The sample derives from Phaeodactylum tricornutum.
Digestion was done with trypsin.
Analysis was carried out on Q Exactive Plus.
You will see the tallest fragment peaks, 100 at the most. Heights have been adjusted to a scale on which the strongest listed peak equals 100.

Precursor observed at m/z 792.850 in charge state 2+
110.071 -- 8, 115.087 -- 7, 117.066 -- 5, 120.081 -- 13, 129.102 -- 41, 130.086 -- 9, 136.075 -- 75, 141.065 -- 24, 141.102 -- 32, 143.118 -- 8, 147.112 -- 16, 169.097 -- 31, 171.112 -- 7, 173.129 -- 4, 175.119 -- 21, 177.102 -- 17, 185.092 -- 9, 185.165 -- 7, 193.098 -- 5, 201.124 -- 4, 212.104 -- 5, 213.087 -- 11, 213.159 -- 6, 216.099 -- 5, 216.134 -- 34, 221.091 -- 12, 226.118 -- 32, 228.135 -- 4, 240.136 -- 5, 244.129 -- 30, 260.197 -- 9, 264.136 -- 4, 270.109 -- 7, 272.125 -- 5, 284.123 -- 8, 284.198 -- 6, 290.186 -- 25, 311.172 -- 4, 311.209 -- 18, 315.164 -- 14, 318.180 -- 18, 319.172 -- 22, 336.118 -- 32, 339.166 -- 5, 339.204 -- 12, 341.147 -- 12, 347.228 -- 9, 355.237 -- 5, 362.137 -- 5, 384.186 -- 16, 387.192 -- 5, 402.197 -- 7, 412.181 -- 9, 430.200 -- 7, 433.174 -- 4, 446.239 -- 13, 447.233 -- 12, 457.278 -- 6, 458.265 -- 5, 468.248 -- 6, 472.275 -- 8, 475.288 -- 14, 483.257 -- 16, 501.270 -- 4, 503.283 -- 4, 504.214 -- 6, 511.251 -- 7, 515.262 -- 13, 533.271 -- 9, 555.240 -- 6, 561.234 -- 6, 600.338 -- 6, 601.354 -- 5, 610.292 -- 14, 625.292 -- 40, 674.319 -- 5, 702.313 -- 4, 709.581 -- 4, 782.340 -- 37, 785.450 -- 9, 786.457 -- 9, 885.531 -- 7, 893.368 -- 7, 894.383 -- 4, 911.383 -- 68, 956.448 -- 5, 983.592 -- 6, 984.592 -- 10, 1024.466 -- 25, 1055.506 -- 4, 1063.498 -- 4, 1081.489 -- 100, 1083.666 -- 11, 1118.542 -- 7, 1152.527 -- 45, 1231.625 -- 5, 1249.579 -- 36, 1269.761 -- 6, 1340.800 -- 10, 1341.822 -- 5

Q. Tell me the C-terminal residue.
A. Arginine, i.e. R.

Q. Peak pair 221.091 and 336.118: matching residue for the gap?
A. A residue mass of 115.027, that of aspartate (D), matches the observed gap of 115.027.

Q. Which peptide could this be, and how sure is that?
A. YGDPAGLED(cam)YQGSR
Confidence in the match: 0.90
Other possibilities: none

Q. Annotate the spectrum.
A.
y9+	1081.489
Imm-Y	136.075
y7+	911.383
y10+	1152.527
y11++	625.292
y6+	782.340
y11+	1249.579
b3+	336.118
int(PAG)	226.118
int(PA-CO)	141.102
int(PA)	169.097
y8+	1024.466
y3+	319.172
y1+	175.119
y5+	610.292
b2+	221.091
int(GDPA)	341.147
int(PAGL)	339.204
y4+	447.233
int(DP)	213.087
int(DP-CO)	185.092
int(DPA)	284.123
int(GL-CO)	143.118
y4-NH3+	430.200
y7-H2O+	893.368
int(GDP)	270.109
int(GL)	171.112
b6+	561.234
b7+	674.319
a2+	193.098
y13-H2O++	702.313
b4+	433.174

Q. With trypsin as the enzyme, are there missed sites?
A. No.

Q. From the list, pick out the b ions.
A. b2, b3, b4, b6 and b7.